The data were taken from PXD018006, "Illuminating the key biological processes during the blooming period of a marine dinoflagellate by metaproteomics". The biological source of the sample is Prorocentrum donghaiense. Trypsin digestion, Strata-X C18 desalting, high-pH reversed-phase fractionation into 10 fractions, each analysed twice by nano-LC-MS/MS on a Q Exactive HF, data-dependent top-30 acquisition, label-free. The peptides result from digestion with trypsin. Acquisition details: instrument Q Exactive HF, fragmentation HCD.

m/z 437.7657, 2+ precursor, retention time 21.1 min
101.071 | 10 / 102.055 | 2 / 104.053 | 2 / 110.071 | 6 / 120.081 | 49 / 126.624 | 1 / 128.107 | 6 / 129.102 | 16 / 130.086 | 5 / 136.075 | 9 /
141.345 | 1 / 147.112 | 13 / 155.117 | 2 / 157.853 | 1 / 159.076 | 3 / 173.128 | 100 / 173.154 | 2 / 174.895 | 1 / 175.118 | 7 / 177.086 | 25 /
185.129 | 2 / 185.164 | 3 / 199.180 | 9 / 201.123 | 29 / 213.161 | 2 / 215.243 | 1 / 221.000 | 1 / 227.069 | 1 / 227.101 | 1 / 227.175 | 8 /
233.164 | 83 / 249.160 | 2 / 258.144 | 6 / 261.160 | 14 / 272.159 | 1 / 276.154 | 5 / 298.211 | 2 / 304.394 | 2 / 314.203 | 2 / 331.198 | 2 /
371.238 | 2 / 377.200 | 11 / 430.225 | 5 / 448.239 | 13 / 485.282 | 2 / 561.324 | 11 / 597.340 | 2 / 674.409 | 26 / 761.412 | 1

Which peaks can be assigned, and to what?
147.112 y1 +K, 276.154 y2 +E, 377.200 y3 +T, 448.239 y4 +A, 561.324 y5 +L, 674.409 y6 +L, 201.123 b2 +TV, 314.203 b3 +L, 129.102 y1-H2O, 130.086 y1-NH3, 258.144 y2-H2O, 430.225 y4-H2O, 272.159 y5-H2O 2+, 173.128 a2, 185.129 internal LA, 185.164 internal VL-CO, 199.180 internal LL-CO, 213.161 internal VL, 227.175 internal LL, 298.211 internal LLA, 102.055 imm E

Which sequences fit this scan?
1. TVLLATEK (0.99)

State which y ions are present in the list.
y1, y2, y3, y4, y5 and y6.

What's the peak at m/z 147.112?
It is y1 at m/z 147.112: the last residue (K), charge 1+.

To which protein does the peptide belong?
Phosphoglycerate dehydrogenase (PCOR1329_LOCUS42855, A0ABN9TVY6, Prorocentrum cordatum), residues 10 to 17; it is shared, with other genes numbering 1.

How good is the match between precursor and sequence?
The m/z should be 437.7658 in theory, so the error is -0.3 ppm.